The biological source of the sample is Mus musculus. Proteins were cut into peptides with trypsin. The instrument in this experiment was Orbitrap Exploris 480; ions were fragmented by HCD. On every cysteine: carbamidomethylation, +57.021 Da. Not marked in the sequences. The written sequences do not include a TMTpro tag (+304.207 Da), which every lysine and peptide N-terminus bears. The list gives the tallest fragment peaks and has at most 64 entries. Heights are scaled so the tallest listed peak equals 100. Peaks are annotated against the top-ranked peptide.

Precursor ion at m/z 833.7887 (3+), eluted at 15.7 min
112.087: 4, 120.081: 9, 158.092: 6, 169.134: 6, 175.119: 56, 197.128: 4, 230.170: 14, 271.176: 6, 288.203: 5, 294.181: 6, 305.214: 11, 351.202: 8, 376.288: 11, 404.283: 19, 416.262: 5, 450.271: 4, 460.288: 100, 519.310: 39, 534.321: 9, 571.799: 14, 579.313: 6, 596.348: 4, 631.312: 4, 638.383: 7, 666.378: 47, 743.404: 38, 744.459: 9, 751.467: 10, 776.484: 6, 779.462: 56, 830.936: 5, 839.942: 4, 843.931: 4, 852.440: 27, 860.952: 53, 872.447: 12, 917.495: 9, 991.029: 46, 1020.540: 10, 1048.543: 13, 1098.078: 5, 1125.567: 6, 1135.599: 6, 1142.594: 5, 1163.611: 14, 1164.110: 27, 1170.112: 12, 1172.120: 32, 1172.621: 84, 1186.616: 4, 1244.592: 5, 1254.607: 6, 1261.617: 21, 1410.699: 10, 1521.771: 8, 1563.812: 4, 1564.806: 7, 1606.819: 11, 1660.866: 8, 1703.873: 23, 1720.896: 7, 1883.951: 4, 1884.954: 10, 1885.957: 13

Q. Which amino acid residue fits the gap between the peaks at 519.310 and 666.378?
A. The gap is 147.068, which matches phenylalanine (F), residue mass 147.068.

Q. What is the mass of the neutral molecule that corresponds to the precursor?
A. 2498.344 Da; that is (m/z − 1.00728) times 3.

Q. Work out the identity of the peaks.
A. y(1) at 175.119 | y(2) at 288.203 | y(4) at 460.288 | y(7) at 743.404 | y(8) at 872.447 | y(10) at 1142.594 | y(10)^2+ at 571.799 | y(16) at 1720.896 | y(16)^2+ at 860.952 | y(17)^2+ at 917.495 | y(18)^2+ at 991.029 | y(19)^2+ at 1048.543 | b(1) at 404.283 | b(2) at 519.310 | b(3) at 666.378 | b(4) at 779.462 | b(16)^2+ at 1020.540 | y(1)-NH3 at 158.092 | y(2)-NH3 at 271.176 | y(10)-NH3 at 1125.567 | y(11)-NH3 at 1254.607 | y(13)-NH3 at 1410.699 | y(15)-NH3 at 1606.819 | y(16)-NH3 at 1703.873 | y(16)-NH3^2+ at 852.440 | b(18)-NH3^2+ at 1098.078 | a(1) at 376.288 | a(3) at 638.383 | a(4) at 751.467 | int. PV-CO at 169.134 | int. PV at 197.128 | int. PPV at 294.181 | int. PPVG at 351.202 | int. PPVGV at 450.271 | int. PPVGVE at 579.313 | imm R-NH3 at 112.087 | imm F at 120.081 | tag ion at 305.214

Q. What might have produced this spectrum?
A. VDFLPPVGVENREPADATIR
P(correct): 0.99

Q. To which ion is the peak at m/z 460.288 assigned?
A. At m/z 460.288 the ion is y(4), which denotes the last 4 residues (ATIR), charge 1+.

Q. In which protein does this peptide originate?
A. Mannosyl-oligosaccharide 1,2-alpha-mannosidase IA (Man1a1, P45700), residues 176 to 195 (not unique: other genes encoding it, 1).

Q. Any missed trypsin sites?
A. Yes, 1: after R12.